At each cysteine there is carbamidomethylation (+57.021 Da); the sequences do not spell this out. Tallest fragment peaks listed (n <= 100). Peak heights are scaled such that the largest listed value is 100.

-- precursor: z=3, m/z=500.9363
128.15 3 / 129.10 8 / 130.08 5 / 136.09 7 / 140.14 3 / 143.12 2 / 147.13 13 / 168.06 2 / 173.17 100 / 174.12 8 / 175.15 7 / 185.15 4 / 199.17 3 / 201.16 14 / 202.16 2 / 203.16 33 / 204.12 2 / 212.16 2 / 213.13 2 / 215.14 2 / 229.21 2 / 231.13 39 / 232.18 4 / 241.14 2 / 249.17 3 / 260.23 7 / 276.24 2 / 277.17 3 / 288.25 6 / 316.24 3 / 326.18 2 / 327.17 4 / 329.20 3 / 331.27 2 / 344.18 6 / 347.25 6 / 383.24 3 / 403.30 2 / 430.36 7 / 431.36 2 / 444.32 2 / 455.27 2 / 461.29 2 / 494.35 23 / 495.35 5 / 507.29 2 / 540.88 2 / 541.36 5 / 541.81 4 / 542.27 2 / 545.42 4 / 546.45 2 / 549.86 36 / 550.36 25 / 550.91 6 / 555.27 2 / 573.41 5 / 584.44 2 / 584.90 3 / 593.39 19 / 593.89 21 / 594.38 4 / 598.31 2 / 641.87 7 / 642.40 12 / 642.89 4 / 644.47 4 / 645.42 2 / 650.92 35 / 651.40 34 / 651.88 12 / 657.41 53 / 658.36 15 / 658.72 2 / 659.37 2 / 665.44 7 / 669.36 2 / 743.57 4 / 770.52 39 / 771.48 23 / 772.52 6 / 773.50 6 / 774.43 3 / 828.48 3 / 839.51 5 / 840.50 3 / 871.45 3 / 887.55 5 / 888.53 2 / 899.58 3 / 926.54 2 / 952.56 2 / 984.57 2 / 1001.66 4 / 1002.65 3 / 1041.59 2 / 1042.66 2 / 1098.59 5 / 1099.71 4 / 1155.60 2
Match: SLDSPNDKVDGILK (prob. 99%)
PTMs: none | Molecular formula: C64H109N17O24 | Monoisotopic mass: 1499.7831 Da | Backbone bonds with an ion: 10 of 13 | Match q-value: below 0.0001 | Protein: Peptidyl-prolyl cis-trans isomerase (Nmar_1730, A9A2U9) | Organism: Nitrosopumilus maritimus
Fragment matches: 129.10 is y1-H2O, 147.13 is y1, 173.17 is a2, 201.16 is b2, 260.23 is y2, 288.25 is a3, 316.24 is b3, 430.36 is y4, 431.36 is y4 isotope, 545.42 is y5, 546.45 is y5 isotope, 549.86 is y10++, 593.39 is y11++, 644.47 is y6, 650.92 is y12++, 887.55 is y8, 888.53 is y8 isotope, 1001.66 is y9, 1002.65 is y9 isotope, 1098.59 is y10, 1099.71 is y10 isotope

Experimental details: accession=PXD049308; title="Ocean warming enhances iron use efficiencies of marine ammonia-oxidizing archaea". The material is from Nitrosopumilus maritimus SCM1. Sample details: strain: SCM1; material: whole cells; medium: trace metal clean medium with 1 mM ammonia. The digest was prepared with trypsin. Acquired on Orbitrap Fusion. Fragment masses are of low resolution, good to about 0.5 m/z.